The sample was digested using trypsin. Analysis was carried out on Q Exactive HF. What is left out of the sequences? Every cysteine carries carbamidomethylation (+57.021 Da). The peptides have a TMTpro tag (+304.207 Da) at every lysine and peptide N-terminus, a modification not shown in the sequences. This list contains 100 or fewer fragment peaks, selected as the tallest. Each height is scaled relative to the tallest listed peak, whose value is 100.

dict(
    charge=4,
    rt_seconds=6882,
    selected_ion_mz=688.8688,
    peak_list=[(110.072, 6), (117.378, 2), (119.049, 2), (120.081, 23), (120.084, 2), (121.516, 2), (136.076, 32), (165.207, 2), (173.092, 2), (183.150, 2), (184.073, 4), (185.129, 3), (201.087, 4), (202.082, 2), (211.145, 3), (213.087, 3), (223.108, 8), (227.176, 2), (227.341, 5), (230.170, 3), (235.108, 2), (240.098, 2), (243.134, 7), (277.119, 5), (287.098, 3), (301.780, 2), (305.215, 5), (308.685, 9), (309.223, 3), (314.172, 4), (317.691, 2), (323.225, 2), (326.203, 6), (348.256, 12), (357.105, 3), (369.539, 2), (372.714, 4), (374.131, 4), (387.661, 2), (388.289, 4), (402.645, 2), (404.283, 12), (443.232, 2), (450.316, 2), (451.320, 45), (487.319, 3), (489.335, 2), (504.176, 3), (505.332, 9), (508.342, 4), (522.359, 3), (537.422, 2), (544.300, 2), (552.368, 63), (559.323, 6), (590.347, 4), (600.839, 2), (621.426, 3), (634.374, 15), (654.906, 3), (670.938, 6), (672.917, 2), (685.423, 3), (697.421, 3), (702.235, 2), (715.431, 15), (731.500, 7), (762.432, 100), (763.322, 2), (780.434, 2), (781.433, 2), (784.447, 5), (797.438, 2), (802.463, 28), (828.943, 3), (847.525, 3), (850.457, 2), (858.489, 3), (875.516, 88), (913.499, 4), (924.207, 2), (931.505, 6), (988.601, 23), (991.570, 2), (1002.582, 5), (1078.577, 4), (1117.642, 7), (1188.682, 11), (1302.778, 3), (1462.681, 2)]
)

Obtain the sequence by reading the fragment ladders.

The precursor has m/z 688.8688 and charge 4+, which gives a neutral mass of 2751.446 Da.

y series, read from the C-terminus, beginning at water plus a proton (19.018):
y1 451.320: +432.302 = K(+304.21)
y2 552.368: +101.048 = T
y3 715.431: +163.063 = Y
y4 802.463: +87.032 = S
y5 931.505: +129.042 = E
y6 1078.577: +147.072 = F
From the final y ion to the full peptide (MH+): 1673.88 = an unread stretch

b series from the N-terminal end, starting value H+ (1.007):
b1 404.283: +403.276 = V with the terminal +304.21
b2 505.332: +101.049 = T
b3 634.374: +129.042 = E
b4 762.432: +128.058 = Q
b5 875.516: +113.084 = L/I
b6 988.601: +113.085 = L/I
b7 1117.642: +129.041 = E
b8 1188.682: +71.040 = A

Given the precursor mass, the b ion at 1188.682 and the y ion at 1078.577 break bonds that are 486.20 apart: an unread stretch

Sequence with mass gaps: VTEQLLEA[486.20 Da]FESYTK. Any L could be I.

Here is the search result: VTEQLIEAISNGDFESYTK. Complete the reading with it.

Gap 486.20 -> ISNGD (486.207)
Peptide mass: 2751.446 Da (calculated).

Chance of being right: 99%
Labelled peaks: 451.320 = y1 +K | 552.368 = y2 +T | 715.431 = y3 +Y | 802.463 = y4 +S | 931.505 = y5 +E | 1078.577 = y6 +F | 404.283 = b1 +V | 505.332 = b2 +T | 634.374 = b3 +E | 762.432 = b4 +Q | 875.516 = b5 +L | 988.601 = b6 +I | 1117.642 = b7 +E | 1188.682 = b8 +A | 697.421 = y3-H2O | 784.447 = y4-H2O | 913.499 = y5-H2O | 487.319 = b2-H2O | 858.489 = b5-NH3 | 847.525 = a5 | 173.092 = internal-EA-CO | 184.073 = internal-SN-H2O | 185.129 = internal-AI | 201.087 = internal-EA | 202.082 = internal-SN | 227.176 = internal-LI | 243.134 = internal-IE | 277.119 = internal-FE | 287.098 = internal-NGD | 314.172 = internal-IEA | 374.131 = internal-SNGD | 120.081 = Imm-F | 136.076 = Imm-Y | 305.215 = tag ion